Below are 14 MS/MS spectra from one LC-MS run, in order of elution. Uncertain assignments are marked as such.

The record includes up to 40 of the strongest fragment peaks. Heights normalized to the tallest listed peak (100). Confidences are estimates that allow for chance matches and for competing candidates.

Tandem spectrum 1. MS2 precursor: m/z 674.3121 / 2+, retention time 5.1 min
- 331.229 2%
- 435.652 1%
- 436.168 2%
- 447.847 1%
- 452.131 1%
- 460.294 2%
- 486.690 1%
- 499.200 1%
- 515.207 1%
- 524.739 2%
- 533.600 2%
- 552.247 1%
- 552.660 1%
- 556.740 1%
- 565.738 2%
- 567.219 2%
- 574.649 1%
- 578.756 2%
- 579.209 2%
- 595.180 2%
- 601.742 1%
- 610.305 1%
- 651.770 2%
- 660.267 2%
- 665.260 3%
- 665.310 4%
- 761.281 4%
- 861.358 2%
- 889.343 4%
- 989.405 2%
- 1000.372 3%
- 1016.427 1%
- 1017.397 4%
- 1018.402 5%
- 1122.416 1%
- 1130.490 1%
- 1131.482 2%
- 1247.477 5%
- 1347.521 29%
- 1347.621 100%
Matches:
1. EAC[Carbamidomethyl]REDGAQIAK, highly likely
Explained intensity: 62%
Protein match: Hyaluronan and proteoglycan link protein 3 (HAPLN3, A5PK97)
Fragment matches:
331.229: y3+
436.168: b8-H2O++
499.200: b4-H2O+
556.740: b10-H2O++
565.738: b10++
665.310: precursor-H2O++
761.281: b6+
889.343: b8+
989.405: a9+
1000.372: b9-NH3+
1017.397: b9+
1130.490: b10+
1347.621: precursor+

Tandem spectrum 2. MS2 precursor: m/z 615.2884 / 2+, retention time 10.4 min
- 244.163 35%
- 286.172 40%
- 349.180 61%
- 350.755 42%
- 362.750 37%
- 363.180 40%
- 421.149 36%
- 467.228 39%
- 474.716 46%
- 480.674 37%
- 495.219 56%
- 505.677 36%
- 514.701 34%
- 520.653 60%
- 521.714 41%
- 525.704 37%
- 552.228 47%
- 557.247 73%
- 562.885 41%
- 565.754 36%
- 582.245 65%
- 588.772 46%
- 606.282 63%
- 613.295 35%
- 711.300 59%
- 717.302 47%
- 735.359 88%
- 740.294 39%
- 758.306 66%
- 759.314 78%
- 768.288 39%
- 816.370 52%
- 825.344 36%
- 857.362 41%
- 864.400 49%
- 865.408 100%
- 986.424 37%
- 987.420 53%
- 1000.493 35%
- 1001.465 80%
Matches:
1. VEHESFQEPK, almost certain
Explained intensity: 29%
Protein match: Nectin cell adhesion molecule 2 (NECTIN2, A0A3Q1MRJ9)
Fragment matches:
244.163: y2+
495.219: b4+
565.754: y9++
582.245: b5+
606.282: precursor-H2O++
711.300: b6-H2O+
735.359: y6+
857.362: b7+
864.400: y7+
1001.465: y8+

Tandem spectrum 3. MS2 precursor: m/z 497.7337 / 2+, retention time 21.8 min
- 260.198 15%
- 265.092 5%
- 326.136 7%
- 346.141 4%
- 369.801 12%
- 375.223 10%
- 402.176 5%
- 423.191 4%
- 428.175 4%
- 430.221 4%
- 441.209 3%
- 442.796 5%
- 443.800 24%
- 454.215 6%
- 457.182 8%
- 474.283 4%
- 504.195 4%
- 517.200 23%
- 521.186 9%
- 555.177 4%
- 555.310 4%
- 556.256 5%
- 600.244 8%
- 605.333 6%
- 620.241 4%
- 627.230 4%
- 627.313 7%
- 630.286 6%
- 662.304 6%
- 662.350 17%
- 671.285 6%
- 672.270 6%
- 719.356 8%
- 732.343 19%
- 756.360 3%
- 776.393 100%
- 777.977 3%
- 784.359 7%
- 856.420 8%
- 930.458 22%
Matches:
1. AM[Oxidation]GGGMVDLK, almost certain
Explained intensity: 46%
Protein match: Inositol polyphosphate 1-phosphatase (INPP1, P21327)
Fragment matches:
260.198: y2+
346.141: int. MVD
375.223: y3+
457.182: b6-CH4SO+
521.186: b6+
556.256: b7-CH4SO+
605.333: y5+
620.241: b7+
662.350: y6+
671.285: b8-CH4SO+
776.393: y8+
784.359: b9-CH4SO+

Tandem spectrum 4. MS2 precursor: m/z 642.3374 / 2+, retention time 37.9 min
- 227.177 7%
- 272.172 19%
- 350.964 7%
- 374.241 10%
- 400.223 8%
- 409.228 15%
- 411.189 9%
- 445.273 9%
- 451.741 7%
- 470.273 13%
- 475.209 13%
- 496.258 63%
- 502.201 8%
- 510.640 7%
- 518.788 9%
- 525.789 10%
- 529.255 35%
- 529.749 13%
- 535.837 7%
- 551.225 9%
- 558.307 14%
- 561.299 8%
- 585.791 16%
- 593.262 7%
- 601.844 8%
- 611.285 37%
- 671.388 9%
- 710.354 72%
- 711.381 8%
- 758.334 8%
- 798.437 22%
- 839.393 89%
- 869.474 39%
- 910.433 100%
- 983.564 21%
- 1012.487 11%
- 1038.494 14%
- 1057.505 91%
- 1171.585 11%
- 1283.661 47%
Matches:
1. ILFAEVDSHPR, almost certain
Explained intensity: 69%
Protein match: Vanin 2 (VNN2, F1N3U5)
Fragment matches:
227.177: b2+
272.172: y2+
374.241: b3+
409.228: y3+
411.189: y7-H2O++
445.273: b4+
496.258: y4+
529.255: y9++
585.791: y10++
611.285: y5+
710.354: y6+
839.393: y7+
910.433: y8+
1012.487: b9+
1057.505: y9+
1283.661: precursor+

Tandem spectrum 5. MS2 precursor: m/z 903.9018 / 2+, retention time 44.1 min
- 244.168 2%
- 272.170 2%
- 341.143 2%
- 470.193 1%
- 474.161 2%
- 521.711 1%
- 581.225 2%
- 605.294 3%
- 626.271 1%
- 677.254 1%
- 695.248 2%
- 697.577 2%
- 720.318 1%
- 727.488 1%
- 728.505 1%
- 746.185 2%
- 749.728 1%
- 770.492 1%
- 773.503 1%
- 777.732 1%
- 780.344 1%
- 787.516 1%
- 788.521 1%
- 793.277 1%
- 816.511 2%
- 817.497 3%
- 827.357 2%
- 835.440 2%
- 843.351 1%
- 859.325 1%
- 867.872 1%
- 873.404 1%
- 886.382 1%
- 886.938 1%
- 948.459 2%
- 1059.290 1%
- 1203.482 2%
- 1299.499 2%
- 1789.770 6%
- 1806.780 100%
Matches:
1. GPGEEQNM[Oxidation]TEIDAFPR, highly likely
Explained intensity: 70%
Protein match: Caspase-6 (CASP6, Q3T0P5)
Fragment matches:
272.170: y2+
341.143: b4+
470.193: b5+
581.225: b6-NH3+
605.294: y5+
695.248: b7-NH3+
859.325: b8+
948.459: y8+
1299.499: b12-H2O+
1806.780: precursor+

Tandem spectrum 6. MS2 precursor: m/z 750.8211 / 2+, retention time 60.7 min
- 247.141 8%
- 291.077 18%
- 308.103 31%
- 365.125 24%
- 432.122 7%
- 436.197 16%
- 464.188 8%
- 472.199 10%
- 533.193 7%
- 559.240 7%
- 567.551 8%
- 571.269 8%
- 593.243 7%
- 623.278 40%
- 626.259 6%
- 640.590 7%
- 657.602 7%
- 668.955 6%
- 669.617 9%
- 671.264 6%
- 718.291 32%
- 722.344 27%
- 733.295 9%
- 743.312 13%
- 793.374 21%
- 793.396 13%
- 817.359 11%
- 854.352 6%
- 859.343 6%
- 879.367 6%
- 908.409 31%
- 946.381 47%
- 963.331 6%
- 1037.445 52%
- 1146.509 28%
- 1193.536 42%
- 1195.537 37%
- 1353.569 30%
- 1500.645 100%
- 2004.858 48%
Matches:
1. FC[Carbamidomethyl]GVEDAVSEMTR, almost certain
Explained intensity: 53%
Protein match: Phosphoserine phosphatase (PSPH, Q2KHU0)
Fragment matches:
308.103: b2+
365.125: b3+
436.197: a4+
464.188: b4+
593.243: b5+
623.278: y5+
722.344: y6+
793.374: y7+
908.409: y8+
1037.445: y9+
1193.536: y11+
1353.569: y12+
1500.645: precursor+

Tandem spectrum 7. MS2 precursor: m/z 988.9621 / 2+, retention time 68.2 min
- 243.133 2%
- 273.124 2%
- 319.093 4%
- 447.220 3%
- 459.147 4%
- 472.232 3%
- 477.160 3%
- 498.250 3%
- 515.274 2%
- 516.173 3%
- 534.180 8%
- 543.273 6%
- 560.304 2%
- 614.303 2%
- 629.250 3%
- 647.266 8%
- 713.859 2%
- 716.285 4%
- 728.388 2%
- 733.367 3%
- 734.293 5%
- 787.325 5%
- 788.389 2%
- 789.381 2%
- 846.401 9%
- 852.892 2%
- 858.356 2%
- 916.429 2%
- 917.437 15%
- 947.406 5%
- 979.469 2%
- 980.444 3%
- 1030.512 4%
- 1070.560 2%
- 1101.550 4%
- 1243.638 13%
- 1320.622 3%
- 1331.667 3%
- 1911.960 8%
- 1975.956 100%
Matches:
1. [Acetyl]-M[Oxidation]ETGGLSAAALANGDLGSQR, highly likely
Explained intensity: 42%
Protein match: Tubulin-specific chaperone C (TBCC, Q3SZE9)
Fragment matches:
319.093: b2+
447.220: y4+
459.147: b4-H2O+
477.160: b4+
516.173: b5-H2O+
534.180: b5+
560.304: y5+
629.250: b6-H2O+
647.266: b6+
713.859: y15-NH3++
716.285: b7-H2O+
734.293: b7+
787.325: b8-H2O+
846.401: y8+
858.356: b9-H2O+
917.437: y9+
947.406: b10+
980.444: precursor-NH3++
1030.512: y10+
1101.550: y11+
1243.638: y13+

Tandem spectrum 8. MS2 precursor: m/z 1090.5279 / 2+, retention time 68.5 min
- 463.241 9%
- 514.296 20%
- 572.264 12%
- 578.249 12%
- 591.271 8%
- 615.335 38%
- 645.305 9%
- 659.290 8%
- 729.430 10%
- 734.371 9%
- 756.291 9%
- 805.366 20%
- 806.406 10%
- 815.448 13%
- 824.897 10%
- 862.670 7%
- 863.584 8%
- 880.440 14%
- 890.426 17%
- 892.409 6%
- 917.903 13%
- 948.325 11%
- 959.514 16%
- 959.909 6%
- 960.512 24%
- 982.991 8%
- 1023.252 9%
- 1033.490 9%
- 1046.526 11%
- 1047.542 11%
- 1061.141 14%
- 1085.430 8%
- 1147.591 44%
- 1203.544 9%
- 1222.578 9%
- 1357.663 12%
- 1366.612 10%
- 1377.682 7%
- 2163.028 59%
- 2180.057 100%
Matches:
1. AFLEENTEVTSSGSLTPEIR, highly likely
Explained intensity: 46%
Protein match: Electron transfer flavoprotein beta subunit lysine methyltransferase (ETFBKMT, E1BH46)
Fragment matches:
514.296: y4+
572.264: b5-H2O+
615.335: y5+
805.366: b7+
815.448: y7+
959.514: y9+
1033.490: b9+
1046.526: y19-NH3++
1147.591: y11+
1203.544: b11-H2O+
2180.057: precursor+

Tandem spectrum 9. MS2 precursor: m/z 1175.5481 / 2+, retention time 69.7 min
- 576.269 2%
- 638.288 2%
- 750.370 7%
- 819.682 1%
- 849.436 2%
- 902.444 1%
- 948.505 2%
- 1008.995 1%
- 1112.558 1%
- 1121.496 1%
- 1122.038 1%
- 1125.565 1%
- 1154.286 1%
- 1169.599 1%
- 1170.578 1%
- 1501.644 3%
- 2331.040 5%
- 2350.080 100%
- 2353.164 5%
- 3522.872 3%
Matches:
1. DLDHGVLVVGYGFEGTDSNNNK, about even
Fragment matches:
576.269: y5+
750.370: b7+
849.436: b8+
948.505: b9+
1501.644: y14+
2350.080: precursor+

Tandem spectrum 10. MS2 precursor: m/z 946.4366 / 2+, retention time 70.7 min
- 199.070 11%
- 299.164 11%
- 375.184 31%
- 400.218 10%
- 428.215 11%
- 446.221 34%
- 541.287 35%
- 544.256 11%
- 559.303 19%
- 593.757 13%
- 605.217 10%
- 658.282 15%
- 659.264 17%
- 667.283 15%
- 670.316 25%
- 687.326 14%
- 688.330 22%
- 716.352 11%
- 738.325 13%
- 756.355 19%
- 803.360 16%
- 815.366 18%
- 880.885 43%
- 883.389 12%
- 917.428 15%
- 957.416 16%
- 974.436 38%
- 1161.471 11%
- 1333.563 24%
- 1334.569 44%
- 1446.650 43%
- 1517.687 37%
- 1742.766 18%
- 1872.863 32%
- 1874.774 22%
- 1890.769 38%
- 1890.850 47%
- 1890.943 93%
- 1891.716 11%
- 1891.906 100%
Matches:
1. ITVNGDSSAETEELANEI, highly likely
Explained intensity: 28%
Protein match: N-alpha-acetyltransferase 15, NatA auxiliary subunit (NAA15, A0AAA9RY84)
Fragment matches:
375.184: y3+
428.215: y4-H2O+
446.221: y4+
559.303: y5+
687.326: b7+
957.416: b10-NH3+
974.436: b10+
1333.563: b13+
1446.650: b14+
1517.687: b15+
1742.766: b17-H2O+

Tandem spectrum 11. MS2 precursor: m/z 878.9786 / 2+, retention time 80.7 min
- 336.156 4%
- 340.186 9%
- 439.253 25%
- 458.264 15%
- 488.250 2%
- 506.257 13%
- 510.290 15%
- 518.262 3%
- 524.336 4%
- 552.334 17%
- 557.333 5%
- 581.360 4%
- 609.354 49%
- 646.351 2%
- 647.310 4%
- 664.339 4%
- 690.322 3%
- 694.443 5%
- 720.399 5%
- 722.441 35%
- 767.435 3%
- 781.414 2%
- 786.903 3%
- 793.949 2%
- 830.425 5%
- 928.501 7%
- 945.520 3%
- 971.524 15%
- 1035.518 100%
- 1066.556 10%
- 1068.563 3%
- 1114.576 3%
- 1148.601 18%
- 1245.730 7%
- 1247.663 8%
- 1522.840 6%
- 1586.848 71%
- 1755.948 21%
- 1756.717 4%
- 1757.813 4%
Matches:
1. GIPIEVIPM[Oxidation]AYVPVSR, highly likely
Explained intensity: 78%
Protein match: Ribose-5-phosphate isomerase (RPIA, Q3T186)
Fragment matches:
340.186: int. PIE
439.253: int. PIEV
458.264: y4+
510.290: b5+
518.262: y9++
552.334: int. PIEVI
557.333: y5+
581.360: a6+
609.354: b6+
694.443: a7+
720.399: y6+
722.441: b7+
971.524: y9-CH4SO+
1035.518: y9+
1148.601: y10+
1247.663: y11+
1522.840: y14-CH4SO+
1586.848: y14+

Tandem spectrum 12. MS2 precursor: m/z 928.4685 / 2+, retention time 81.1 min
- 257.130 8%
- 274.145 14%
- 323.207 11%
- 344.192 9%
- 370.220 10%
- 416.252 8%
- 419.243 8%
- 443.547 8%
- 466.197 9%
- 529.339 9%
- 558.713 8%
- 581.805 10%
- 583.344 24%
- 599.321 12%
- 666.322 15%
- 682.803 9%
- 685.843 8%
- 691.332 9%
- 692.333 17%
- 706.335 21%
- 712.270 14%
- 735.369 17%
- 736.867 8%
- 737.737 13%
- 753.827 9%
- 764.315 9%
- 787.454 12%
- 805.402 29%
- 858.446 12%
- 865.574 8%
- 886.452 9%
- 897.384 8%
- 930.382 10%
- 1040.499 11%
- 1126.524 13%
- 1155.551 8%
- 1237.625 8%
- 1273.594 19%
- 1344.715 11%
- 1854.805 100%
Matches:
1. SVSLPVFSSFVSSQGEAK, highly likely
Explained intensity: 25%
Fragment matches:
583.344: b6+
706.335: y7+
735.369: y14++
805.402: y8+
886.452: b9-H2O+
1126.524: y11+
1237.625: b12+
1273.594: y12+

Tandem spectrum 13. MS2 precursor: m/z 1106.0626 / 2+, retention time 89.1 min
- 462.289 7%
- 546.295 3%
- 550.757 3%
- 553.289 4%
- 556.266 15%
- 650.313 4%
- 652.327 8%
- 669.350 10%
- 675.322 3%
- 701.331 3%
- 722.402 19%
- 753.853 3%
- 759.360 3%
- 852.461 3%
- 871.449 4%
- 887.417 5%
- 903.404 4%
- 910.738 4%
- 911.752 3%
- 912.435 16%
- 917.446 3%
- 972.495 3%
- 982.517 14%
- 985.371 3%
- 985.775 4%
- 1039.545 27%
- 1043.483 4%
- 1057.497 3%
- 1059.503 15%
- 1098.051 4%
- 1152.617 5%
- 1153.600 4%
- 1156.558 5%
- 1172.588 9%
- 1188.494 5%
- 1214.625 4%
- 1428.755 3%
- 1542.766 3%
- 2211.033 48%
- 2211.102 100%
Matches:
1. ANLQELDQFLGPYPYTTLK, highly likely
Explained intensity: 63%
Protein match: Protein AAR2 homolog (AAR2, Q08DJ7)
Fragment matches:
462.289: y4+
556.266: b5+
652.327: b6-NH3+
669.350: b6+
722.402: y6+
912.435: b8+
982.517: y8+
1039.545: y9+
1059.503: b9+
1152.617: y10+
1172.588: b10+
1542.766: y13+
2211.102: precursor+

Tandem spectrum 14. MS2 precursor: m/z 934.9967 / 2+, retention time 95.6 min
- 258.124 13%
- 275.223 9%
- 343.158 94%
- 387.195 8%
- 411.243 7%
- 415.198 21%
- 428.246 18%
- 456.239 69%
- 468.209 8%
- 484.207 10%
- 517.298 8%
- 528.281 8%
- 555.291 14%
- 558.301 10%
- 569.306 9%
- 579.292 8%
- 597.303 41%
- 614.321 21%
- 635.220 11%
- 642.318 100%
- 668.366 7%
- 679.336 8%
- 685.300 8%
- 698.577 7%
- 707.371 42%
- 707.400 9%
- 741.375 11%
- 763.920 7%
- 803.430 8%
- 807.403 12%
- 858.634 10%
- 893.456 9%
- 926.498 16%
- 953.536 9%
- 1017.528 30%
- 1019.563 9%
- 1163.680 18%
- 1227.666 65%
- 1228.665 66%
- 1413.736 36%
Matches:
1. DLNLWPLPLSVM[Oxidation]TTPR, highly likely
Explained intensity: 67%
Protein match: Beta-hexosaminidase (LOC786974, A0AAA9TP79)
Fragment matches:
343.158: b3+
428.246: a4+
456.239: b4+
614.321: a5+
642.318: b5+
707.371: y12++
763.920: y13++
807.403: y7+
926.498: precursor-NH3++
953.536: y9-CH4SO+
1017.528: y9+
1227.666: y11+
1228.665: y11+ isotope
1413.736: y12+

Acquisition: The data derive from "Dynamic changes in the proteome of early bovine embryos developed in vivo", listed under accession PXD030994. Origin (species): Bos taurus. The study follows proteome changes across preimplantation development of bovine embryos produced in vivo in superovulated, inseminated donor cows. Pools of embryos at successive stages (8-12 cell, morula, compact morula, blastocyst in these runs) were compared by label-free spectral counting, with pairwise comparisons between consecutive stages. Embryo pools lysed, reduced, alkylated and Trypsin/LysC digested with PreOmics iST kit; one embryo-equivalent (~300 ng) on Aurora C18 nanoLC column, 120 min gradient, timsTOF Pro DDA-PASEF; spectral counting quantification. Conditions of this sample: strain: Holstein (donor dams); material: pooled embryos; setting: developed in vivo; time: blastocyst. Peptides were generated by digestion with trypsin. The measurements were made on timsTOF Pro.